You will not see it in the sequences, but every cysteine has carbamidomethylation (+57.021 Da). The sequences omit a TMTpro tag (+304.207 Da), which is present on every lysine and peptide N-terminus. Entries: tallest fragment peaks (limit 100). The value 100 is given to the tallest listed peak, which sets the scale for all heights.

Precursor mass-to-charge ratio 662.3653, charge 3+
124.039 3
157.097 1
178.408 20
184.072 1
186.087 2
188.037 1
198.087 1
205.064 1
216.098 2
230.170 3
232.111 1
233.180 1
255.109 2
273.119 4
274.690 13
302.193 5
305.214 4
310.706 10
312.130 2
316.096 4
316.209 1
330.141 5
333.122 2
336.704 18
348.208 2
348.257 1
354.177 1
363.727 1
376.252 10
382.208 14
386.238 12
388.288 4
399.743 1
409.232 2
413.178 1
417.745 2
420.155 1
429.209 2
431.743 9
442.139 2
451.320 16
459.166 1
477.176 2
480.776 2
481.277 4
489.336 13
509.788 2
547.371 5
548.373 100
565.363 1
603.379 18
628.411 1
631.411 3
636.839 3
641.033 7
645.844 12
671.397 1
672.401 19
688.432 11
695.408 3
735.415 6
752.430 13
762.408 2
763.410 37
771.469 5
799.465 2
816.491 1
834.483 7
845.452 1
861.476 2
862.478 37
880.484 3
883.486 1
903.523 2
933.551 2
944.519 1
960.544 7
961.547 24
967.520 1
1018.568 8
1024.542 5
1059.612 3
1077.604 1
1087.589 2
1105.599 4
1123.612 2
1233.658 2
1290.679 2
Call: ALNCVVGSQGM(+15.99)PK
Estimated probability: 99%
PTMs: oxidation on M11
Chemical formula: C72[13C]14H147N19[15N]4O25S2
Monoisotopic mass: 1984.0731 Da
Explained intensity: 68%
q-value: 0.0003
Protein: T-complex protein 1 subunit alpha (TCP1, P17987)
Location: 215-227
Protein's organism: Homo sapiens
Termini: one end was not made by the enzyme
Order taken from the database: none
Fragment matches: 157.097 VG internal, 186.087 QG internal, 198.087 SQ-H2O internal, 205.064 GM(+15.99) internal, 216.098 SQ internal, 255.109 GSQ-H2O internal, 273.119 GSQ internal, 274.690 y2++, 305.214 intact tag, 316.209 y3-CH4SO++, 330.141 GSQG internal, 333.122 QGM(+15.99) internal, 348.208 y3++, 348.257 a1, 376.252 b1, 420.155 SQGM(+15.99) internal, 451.320 y1, 489.336 b2, 548.373 y2, 603.379 b3, 631.411 y3-CH4SO, 641.033 prec-CH4SO+++, 688.432 y4-CH4SO, 695.408 y3, 735.415 a4, 752.430 y4, 763.410 b4, 816.491 y5-CH4SO, 834.483 a5, 845.452 b5-NH3, 862.478 b5, 880.484 y5, 903.523 y6-CH4SO, 933.551 a6, 944.519 b6-NH3, 960.544 y7-CH4SO, 961.547 b6, 967.520 y6, 1018.568 b7, 1024.542 y7, 1059.612 y8-CH4SO, 1077.604 a8, 1087.589 b8-H2O, 1105.599 b8, 1123.612 y8, 1233.658 b9, 1290.679 b10

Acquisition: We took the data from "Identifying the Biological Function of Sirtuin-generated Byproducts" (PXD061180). This sample is of Homo sapiens origin. Experimental condition: strain: HCT116; material: cell lysate; extract: soluble fraction after 48-58 °C heat gradient; multiplexed treatments: water control, O-acetyl-ADP-ribose, ADP-ribose, nicotinamide, NAD, AMP (1 mM each). Cleaved with trypsin. Data were collected with HCD fragmentation on Orbitrap Fusion Lumos.